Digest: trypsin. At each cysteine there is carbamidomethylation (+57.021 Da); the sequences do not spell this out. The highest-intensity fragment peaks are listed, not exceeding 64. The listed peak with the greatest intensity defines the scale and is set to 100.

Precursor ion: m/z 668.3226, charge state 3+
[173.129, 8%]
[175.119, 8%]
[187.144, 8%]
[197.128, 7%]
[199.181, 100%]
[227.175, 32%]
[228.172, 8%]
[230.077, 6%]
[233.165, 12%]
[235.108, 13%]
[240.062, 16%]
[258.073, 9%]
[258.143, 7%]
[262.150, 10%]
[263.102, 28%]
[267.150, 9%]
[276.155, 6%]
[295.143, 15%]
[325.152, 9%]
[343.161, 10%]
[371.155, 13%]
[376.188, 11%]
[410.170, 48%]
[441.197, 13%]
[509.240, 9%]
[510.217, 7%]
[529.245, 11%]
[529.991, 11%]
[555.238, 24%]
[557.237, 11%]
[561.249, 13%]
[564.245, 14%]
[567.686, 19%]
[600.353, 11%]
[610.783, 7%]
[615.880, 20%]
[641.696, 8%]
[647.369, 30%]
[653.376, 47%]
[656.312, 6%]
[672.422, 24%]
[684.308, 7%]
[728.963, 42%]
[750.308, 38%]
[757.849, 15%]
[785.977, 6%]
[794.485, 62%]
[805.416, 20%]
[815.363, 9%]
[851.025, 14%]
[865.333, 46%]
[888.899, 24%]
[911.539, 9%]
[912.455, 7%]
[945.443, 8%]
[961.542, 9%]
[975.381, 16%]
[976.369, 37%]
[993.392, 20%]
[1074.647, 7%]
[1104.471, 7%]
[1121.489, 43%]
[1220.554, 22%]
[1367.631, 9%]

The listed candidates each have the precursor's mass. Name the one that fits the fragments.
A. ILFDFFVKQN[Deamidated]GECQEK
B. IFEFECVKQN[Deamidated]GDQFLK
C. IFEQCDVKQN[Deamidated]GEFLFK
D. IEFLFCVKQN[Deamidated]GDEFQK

A

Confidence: secure
Labelled peaks: 199.181 [a2]; 410.170 [int(FDF)]; 865.333 [y7]; 1121.489 [y9]; 750.308 [y6]; 976.369 [y8-NH3]; 227.175 [b2]; 263.102 [int(FD)]; 888.899 [y14(2+)]; 1220.554 [y10]; 993.392 [y8]; 975.381 [y8-H2O]; 295.143 [int(FF)]; 757.849 [y12(2+)]; 564.245 [y4]; 561.249 [y9(2+)]; 235.108 [int(FD-CO)]; 376.188 [int(LFD)]; 557.237 [int(FDFF)]; 267.150 [int(FF-CO)]; 815.363 [y13(2+)]; 509.240 [int(DFFV)]; 1367.631 [y11]; 228.172 [int(VK)]; 945.443 [y15(2+)]; 258.143 [y2-H2O]; 610.783 [y10(2+)]; 1104.471 [y9-NH3]; 276.155 [y2]